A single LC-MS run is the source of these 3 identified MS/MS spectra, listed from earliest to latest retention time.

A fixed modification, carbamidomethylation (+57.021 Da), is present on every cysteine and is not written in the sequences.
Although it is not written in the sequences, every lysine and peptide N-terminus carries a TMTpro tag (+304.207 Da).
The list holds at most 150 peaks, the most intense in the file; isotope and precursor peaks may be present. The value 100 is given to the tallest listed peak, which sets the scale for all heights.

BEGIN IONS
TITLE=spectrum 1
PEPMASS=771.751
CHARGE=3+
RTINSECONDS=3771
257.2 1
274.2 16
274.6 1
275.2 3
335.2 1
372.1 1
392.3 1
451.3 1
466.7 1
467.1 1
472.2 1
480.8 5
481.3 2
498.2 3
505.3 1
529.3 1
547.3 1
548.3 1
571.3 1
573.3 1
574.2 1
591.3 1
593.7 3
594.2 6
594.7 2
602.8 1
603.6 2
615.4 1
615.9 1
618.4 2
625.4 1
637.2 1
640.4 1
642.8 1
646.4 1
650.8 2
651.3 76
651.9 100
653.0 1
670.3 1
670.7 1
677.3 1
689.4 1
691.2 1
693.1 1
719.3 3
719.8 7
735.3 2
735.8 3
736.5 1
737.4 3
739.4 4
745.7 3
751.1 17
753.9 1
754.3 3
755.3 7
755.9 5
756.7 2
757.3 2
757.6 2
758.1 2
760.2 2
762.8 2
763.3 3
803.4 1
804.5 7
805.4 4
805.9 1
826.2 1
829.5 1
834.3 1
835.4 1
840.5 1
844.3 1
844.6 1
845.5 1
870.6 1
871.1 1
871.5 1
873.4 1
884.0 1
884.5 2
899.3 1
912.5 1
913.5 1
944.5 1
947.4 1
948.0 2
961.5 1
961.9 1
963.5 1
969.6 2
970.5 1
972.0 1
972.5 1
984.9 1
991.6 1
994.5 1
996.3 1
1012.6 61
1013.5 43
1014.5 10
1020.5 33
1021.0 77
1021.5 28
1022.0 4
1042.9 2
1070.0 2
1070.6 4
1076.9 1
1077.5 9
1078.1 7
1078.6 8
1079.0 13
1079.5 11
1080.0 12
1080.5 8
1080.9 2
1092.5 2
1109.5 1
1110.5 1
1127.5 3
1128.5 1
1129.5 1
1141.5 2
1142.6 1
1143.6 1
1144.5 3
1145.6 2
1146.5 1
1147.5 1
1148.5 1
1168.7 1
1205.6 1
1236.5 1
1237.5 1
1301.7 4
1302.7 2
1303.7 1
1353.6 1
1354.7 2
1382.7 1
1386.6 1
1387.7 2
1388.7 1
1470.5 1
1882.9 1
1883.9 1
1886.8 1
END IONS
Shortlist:
#1 SLLADRPEDPAPTVGTDVR (0.99)
Neutral mass: 2312.231 Da
Annotation:
  274.2 y2 +VR
  1012.6 y10
  1127.5 y11 +D
  755.3 y14^2+ +RPE
  618.4 b3 +SLL
  804.5 b5 +AD
  480.8 b6^2+ +R
  593.7 b8^2+ +PE
  1301.7 b9 +D
  651.3 b9^2+
  735.3 b11^2+ +PA
  1020.5 b17^2+
  1070.6 b18^2+ +V
  805.4 b5 isotope
  1013.5 y10 isotope
  1128.5 y11 isotope
  1302.7 b9 isotope

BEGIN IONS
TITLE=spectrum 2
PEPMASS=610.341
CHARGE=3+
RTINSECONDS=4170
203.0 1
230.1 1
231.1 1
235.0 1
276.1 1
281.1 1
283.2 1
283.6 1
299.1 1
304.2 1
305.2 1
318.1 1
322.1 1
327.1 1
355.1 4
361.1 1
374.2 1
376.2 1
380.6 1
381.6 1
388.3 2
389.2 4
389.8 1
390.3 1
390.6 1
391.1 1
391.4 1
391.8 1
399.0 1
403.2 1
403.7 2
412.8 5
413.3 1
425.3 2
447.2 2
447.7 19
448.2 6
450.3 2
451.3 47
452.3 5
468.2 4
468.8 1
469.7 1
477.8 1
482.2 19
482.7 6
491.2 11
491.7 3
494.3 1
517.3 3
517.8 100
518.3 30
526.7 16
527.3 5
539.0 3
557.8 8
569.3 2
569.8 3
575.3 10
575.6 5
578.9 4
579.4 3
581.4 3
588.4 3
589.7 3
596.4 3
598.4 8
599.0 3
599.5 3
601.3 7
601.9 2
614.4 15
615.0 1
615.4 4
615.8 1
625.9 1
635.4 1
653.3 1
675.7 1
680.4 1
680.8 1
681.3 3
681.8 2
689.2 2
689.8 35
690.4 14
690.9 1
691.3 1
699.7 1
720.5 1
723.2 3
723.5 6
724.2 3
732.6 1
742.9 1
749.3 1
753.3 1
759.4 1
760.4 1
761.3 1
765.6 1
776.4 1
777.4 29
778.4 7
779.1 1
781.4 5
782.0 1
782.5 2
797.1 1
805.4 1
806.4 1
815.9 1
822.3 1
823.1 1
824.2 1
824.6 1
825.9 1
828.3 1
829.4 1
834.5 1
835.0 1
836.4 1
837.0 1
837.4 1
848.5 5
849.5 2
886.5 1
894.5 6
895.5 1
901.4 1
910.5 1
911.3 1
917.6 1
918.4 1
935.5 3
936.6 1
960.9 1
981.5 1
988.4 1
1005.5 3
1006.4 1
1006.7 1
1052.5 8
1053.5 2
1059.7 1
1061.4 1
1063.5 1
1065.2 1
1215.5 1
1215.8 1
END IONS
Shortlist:
#1 YGAGAGLSAYYK (0.99)
Neutral mass: 1828.001 Da
Annotation:
  451.3 y1 +K
  614.4 y2 +Y
  777.4 y3 +Y
  848.5 y4 +A
  935.5 y5 +S
  781.4 b6
  894.5 b7 +L
  447.7 b7^2+
  491.2 b8^2+ +S
  1052.5 b9 +A
  526.7 b9^2+
  689.8 b11^2+ +YY
  482.2 b8-H2O^2+
  517.8 b9-H2O^2+
  452.3 y1 isotope
  778.4 y3 isotope
  849.5 y4 isotope
  895.5 b7 isotope
  936.6 y5 isotope
  1053.5 b9 isotope

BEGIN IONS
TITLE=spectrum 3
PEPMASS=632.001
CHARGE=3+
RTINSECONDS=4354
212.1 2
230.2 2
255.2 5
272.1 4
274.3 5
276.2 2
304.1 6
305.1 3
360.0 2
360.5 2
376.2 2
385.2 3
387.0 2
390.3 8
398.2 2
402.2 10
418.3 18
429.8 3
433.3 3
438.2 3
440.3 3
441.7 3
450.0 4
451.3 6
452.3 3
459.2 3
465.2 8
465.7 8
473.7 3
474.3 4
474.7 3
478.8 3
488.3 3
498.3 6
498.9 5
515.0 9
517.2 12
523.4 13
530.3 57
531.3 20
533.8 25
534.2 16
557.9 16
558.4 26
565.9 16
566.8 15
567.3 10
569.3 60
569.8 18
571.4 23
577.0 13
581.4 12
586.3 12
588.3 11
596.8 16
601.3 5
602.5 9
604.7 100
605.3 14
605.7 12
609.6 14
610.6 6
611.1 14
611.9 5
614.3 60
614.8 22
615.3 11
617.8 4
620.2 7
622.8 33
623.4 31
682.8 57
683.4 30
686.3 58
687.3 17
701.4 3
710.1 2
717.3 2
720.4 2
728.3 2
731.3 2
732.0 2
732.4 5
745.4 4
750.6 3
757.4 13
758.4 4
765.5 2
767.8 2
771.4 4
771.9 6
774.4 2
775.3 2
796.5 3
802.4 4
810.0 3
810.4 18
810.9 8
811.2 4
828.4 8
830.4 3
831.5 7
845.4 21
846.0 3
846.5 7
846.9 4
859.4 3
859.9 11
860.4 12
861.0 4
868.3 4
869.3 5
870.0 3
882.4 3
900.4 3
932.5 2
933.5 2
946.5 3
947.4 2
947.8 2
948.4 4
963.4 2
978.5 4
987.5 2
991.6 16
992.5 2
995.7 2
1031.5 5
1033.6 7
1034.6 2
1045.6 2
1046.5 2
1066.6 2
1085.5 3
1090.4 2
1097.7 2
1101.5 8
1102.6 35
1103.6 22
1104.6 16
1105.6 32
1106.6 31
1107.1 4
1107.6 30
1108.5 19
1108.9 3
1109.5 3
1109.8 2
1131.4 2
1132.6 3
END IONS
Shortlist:
#1 FTEAELAAAGVPEER (0.90)
Neutral mass: 1892.981 Da
Annotation:
  304.1 y2 +ER
  433.3 y3 +E
  530.3 y4 +P
  686.3 y6 +GV
  757.4 y7 +A
  828.4 y8 +A
  571.4 y11^2+ +ELA
  1066.6 b7
  533.8 b7^2+
  569.3 b8^2+ +A
  604.7 b9^2+ +A
  682.8 b11^2+ +GV
  860.4 b14^2+ +PEE
  531.3 y4 isotope
  687.3 y6 isotope
  758.4 y7 isotope

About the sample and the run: The origin of the sample is Streptomyces formicae. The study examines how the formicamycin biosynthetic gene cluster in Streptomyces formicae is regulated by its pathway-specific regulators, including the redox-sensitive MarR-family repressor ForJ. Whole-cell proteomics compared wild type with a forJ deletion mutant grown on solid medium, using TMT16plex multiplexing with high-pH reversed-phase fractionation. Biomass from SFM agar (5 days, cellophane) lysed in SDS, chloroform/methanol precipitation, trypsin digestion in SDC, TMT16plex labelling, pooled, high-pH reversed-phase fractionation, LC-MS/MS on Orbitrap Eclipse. Conditions of this sample: material: whole-cell biomass; medium: SFM agar; time: 5 days growth. The protease here was trypsin. Which instrument and fragmentation? Orbitrap Eclipse and CID. Fragment m/z values are accurate only to about 0.5.